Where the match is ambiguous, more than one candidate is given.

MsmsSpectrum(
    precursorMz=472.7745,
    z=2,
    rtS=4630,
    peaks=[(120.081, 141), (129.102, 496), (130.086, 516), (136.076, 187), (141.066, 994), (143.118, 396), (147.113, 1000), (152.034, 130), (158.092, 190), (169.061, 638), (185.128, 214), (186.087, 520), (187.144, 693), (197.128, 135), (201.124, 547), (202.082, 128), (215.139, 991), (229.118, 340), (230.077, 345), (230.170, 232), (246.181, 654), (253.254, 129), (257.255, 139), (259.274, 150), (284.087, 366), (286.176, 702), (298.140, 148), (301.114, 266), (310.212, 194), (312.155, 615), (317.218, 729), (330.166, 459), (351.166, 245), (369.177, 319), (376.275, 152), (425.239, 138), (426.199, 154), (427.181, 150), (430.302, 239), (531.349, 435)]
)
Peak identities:
y1 +K: 147.113
y2 +V: 246.181
y3 +A: 317.218
y4 +L: 430.302
y5 +T: 531.349
b2 +AN: 186.087
b3 +D: 301.114
y1-H2O: 129.102
y1-NH3: 130.086
b2-NH3: 169.061
b3-NH3: 284.087
a2: 158.092
internal TLA: 286.176
internal DLT-H2O: 312.155
internal DLT: 330.166
Match: ANDLTLAVK
Conf.: firm, 99%
Modified residues: none
Formula: C41H73N11O14
Theoretical neutral mass: 943.5338 Da
Mass error: +0.6 ppm
Bonds covered: 7 of 8
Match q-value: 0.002
Organism: Mytilus galloprovincialis
Order taken from the database: A1-N2

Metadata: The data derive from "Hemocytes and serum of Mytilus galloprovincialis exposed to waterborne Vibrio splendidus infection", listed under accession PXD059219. Taxonomy: Mytilus galloprovincialis. Conditions of this sample: run type: fraction series; material: hemocytes; tmt mix: 5 control and 5 Vibrio splendidus infected pools; fraction: high pH fraction 1. Enzyme used for proteolysis: trypsin. Spectra from LTQ Orbitrap Elite.